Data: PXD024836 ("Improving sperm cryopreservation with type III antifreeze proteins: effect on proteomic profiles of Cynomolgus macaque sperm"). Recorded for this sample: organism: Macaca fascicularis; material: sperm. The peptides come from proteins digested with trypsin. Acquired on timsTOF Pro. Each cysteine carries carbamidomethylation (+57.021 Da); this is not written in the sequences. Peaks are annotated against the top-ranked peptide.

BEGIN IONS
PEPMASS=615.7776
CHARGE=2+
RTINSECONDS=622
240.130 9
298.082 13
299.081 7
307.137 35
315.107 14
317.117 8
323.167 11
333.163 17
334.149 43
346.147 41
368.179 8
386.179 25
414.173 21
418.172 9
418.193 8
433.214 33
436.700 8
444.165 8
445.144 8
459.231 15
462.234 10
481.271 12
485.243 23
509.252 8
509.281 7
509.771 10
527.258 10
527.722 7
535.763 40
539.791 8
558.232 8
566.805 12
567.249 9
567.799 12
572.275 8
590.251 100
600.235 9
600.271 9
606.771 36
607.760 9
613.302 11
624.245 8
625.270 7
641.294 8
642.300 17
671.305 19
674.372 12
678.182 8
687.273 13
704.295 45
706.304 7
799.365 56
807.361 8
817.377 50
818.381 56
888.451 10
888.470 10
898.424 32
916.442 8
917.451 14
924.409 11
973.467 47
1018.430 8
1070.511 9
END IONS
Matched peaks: y2 (307.137); y5 (590.251); y6 (704.295); y7 (817.377); y8 (916.442); y9 (973.467); y10 (1070.511); y10^2+ (535.763); b3 (315.107); b4 (414.173); b5 (527.258); b6 (641.294); b9 (924.409); y3-H2O (418.172); y6-NH3 (687.273); y7-H2O (799.365); y8-H2O (898.424); b5-H2O (509.252); a4 (386.179); a6 (613.302); precursor-H2O^2+ (606.771); int(PGVIN) (481.271)
Ranked matches:
1) CPGVINPGECK: 0.99
Chemical formula: C50H83N15O17S2
Precursor error: -10.3 ppm
Share of listed intensity explained: 52%
Backbone bonds with an ion: 7 of 10
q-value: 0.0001